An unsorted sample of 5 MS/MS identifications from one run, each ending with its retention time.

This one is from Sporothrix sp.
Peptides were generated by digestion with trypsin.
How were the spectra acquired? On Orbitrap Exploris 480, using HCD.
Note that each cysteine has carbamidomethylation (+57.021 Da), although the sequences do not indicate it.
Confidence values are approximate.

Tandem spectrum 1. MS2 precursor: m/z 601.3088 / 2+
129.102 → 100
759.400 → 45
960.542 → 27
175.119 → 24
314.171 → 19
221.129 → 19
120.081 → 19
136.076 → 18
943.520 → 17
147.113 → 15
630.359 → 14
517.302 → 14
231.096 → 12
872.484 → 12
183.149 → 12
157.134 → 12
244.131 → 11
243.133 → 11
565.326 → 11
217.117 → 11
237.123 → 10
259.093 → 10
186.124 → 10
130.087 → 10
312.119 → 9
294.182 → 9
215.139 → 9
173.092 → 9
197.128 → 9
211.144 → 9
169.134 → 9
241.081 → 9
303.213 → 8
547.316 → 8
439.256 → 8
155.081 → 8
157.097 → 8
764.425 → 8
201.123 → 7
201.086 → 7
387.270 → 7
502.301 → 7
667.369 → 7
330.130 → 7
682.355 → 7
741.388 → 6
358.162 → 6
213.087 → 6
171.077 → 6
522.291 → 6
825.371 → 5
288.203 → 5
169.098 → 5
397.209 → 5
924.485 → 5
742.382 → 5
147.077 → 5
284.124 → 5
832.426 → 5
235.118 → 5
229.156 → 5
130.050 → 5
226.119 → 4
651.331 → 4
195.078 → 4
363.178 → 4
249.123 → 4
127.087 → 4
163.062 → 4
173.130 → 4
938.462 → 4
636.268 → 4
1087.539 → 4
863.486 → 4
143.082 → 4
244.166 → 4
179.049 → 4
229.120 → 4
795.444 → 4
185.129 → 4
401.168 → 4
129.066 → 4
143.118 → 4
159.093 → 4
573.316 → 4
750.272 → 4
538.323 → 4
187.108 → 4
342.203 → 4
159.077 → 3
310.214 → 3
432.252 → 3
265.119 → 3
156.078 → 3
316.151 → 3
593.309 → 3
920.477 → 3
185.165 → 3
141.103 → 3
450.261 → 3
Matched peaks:
y1: 175.119
y2: 288.203
y3: 387.270
y4: 502.301
y5: 630.359
y6: 759.400
y7: 872.484
y8: 943.520
b2: 259.093
b3: 330.130
y6-H2O: 741.388
b2-H2O: 241.081
b3-H2O: 312.119
a2: 231.096
int. EAI: 314.171
Proposed peptides:
- EEAIEQDVLR (0.99)
tR = 51.2 min

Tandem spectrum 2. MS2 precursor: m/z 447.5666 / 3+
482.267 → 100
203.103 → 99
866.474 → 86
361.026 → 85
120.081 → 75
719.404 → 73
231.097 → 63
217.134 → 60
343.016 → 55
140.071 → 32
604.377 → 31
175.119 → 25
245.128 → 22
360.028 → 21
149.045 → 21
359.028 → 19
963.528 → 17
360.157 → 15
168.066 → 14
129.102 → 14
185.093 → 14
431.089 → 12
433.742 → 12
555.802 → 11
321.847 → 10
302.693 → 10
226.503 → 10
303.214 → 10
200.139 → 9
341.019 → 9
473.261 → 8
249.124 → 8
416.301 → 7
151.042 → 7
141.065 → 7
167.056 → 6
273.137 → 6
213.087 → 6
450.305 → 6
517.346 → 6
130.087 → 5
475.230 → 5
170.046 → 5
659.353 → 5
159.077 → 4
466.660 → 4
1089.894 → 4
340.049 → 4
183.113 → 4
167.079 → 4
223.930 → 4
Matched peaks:
y1: 175.119
y2: 303.214
y3: 416.301
y4: 517.346
y5: 604.377
y5(2+): 302.693
y6: 719.404
y7: 866.474
y7(2+): 433.742
y8: 963.528
y8(2+): 482.267
y8(3+): 321.847
y9(2+): 555.802
b2: 231.097
y3-NH3(2+): 200.139
y8-H2O(2+): 473.261
b2-H2O: 213.087
b3-H2O: 360.157
a2: 203.103
int. FP-CO: 217.134
int. FP: 245.128
immonium F: 120.081
Proposed peptides:
- TEFPFDSTIKR (0.99)
tR = 58.5 min

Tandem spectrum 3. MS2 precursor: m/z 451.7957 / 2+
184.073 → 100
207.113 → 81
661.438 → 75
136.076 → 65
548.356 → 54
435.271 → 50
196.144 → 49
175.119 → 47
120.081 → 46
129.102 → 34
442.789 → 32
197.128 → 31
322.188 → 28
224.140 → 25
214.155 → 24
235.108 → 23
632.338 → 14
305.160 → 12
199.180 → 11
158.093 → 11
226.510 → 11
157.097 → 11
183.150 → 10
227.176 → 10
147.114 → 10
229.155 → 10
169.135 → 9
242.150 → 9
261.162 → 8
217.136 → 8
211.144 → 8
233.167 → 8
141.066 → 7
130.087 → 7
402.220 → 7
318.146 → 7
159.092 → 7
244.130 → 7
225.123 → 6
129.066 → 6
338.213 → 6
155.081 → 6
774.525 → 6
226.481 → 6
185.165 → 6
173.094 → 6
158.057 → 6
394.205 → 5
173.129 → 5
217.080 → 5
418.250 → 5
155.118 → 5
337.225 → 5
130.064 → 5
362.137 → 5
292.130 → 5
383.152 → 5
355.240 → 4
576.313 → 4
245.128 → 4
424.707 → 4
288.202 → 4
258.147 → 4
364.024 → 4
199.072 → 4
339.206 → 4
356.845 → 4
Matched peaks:
y1: 175.119
y2: 322.188
y3: 435.271
y4: 548.356
y5: 661.438
y6: 774.525
b2: 242.150
y1-NH3: 158.093
y2-NH3: 305.160
b2-H2O: 224.140
b2-NH3: 225.123
b3-H2O: 337.225
a2: 214.155
p-H2O(2+): 442.789
int. LL-CO: 199.180
int. LL: 227.176
int. LF-CO: 233.167
int. LF: 261.162
immonium F: 120.081
Proposed peptides:
- QLLLLFR (0.99)
tR = 89.6 min

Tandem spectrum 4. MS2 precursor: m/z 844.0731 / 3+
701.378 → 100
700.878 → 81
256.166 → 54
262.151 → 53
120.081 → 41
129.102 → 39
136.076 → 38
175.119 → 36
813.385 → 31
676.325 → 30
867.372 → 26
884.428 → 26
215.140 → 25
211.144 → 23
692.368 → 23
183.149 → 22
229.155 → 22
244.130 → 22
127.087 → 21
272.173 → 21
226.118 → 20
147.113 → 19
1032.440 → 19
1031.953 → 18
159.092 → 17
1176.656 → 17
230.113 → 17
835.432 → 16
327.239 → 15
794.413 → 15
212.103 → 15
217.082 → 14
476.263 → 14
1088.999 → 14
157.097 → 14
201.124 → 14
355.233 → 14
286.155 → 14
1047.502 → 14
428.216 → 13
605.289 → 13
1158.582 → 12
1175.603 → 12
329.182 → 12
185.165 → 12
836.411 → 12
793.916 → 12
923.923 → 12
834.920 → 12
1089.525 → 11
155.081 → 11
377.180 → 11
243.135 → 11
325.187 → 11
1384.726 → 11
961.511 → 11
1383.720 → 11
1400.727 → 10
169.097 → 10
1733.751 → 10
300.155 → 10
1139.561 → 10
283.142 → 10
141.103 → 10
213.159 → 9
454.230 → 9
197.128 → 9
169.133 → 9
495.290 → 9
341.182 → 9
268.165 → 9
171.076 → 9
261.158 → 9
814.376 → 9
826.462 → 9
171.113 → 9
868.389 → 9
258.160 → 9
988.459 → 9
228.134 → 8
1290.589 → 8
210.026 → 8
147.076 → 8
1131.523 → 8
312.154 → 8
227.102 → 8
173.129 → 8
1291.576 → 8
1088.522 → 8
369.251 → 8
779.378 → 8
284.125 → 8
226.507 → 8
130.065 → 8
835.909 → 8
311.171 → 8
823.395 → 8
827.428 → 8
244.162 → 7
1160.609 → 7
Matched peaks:
y1: 175.119
y2: 262.151
y3: 377.180
y5: 605.289
y6: 676.325
y7: 813.385
y8: 884.428
y9: 1047.502
y11: 1290.589
y15: 1733.751
y15(2+): 867.372
y16(2+): 923.923
y18(2+): 1031.953
b2: 157.097
b3: 256.166
b4: 355.233
a2: 129.102
a4: 327.239
int. EIG: 300.155
int. GVVL: 369.251
int. IGEQ: 428.216
immonium Y: 136.076
Proposed peptides:
- VGVVLSEIGEQEDQYAHALDDSR (0.99)
tR = 89.2 min

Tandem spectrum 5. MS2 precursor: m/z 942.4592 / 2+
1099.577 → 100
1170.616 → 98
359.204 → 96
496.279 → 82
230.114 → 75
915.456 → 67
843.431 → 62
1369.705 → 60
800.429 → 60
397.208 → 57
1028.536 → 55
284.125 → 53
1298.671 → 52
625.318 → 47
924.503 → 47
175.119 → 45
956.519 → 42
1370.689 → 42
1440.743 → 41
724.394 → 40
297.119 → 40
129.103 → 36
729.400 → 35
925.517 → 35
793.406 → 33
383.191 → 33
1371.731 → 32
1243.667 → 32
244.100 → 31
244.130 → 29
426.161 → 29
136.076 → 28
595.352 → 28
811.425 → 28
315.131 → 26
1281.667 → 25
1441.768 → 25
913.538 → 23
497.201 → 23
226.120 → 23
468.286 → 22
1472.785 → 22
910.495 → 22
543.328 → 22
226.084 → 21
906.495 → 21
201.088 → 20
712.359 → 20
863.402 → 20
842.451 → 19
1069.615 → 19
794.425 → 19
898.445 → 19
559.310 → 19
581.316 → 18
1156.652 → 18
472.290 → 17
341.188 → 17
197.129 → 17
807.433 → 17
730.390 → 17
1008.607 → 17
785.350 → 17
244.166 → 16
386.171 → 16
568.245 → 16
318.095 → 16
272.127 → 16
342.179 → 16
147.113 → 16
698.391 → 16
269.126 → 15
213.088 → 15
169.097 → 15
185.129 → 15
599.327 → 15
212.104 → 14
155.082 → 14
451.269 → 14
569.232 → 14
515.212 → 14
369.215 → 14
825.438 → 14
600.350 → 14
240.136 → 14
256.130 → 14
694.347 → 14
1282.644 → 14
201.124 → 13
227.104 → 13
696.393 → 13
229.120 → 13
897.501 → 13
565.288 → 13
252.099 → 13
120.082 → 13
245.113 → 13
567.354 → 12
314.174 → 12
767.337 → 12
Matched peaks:
y1: 175.119
y3: 359.204
y4: 472.290
y5: 543.328
y7: 729.400
y8: 800.429
y9: 915.456
y10: 1028.536
y11: 1099.577
y12: 1170.616
y13: 1298.671
y14: 1369.705
y15: 1440.743
b3: 315.131
b5: 515.212
b8: 785.350
y3-NH3: 342.179
y7-NH3: 712.359
b2-H2O: 226.084
b3-H2O: 297.119
b4-H2O: 426.161
b5-H2O: 497.201
b6-H2O: 568.245
b8-H2O: 767.337
int. AEA: 272.127
int. EAL: 314.174
int. ALPS: 369.215
int. NAEA: 386.171
Proposed peptides:
- ENAEAAQAALDAGEALPSR (0.99)
tR = 64.5 min